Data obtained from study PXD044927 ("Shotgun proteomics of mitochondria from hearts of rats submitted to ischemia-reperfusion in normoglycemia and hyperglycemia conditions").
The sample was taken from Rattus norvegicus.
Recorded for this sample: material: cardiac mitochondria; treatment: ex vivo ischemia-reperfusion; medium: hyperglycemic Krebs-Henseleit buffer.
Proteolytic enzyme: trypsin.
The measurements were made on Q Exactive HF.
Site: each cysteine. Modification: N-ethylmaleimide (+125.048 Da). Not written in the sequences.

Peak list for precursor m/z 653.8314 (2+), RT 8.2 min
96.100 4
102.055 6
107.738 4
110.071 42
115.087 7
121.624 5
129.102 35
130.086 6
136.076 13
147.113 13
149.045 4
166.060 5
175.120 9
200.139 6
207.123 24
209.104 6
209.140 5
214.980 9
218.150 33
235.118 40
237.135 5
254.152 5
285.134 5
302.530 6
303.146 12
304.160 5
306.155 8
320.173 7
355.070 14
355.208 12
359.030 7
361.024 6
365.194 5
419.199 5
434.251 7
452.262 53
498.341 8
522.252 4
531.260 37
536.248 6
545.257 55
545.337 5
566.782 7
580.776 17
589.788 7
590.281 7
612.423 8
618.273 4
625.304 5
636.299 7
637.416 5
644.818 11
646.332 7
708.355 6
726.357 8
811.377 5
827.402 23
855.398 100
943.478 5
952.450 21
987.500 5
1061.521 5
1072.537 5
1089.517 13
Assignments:
m/z 147.113: y1+
m/z 218.150: y2+
m/z 355.208: y3+
m/z 452.262: y4+
m/z 320.173: b2+
m/z 625.304: b5+
m/z 726.357: b6+
m/z 855.398: b7+
m/z 952.450: b8+
m/z 1089.517: b9+
m/z 545.257: b9++
m/z 580.776: b10++
m/z 129.102: y1-H2O+
m/z 130.086: y1-NH3+
m/z 200.139: y2-H2O+
m/z 434.251: y4-H2O+
m/z 303.146: b2-NH3+
m/z 419.199: b7-H2O++
m/z 536.248: b9-H2O++
m/z 827.402: a7+
m/z 1061.521: a9+
m/z 644.818: precursor-H2O++
m/z 207.123: PH-CO internal
m/z 209.104: HA internal
m/z 235.118: PH internal
m/z 306.155: PHA internal
m/z 102.055: imm E
m/z 110.071: imm H
m/z 136.076: imm Y
Candidate: YRAYATEPHAK (confidence 99%)
Mods: none
Calculated monoisotopic mass: 1305.6466 Da
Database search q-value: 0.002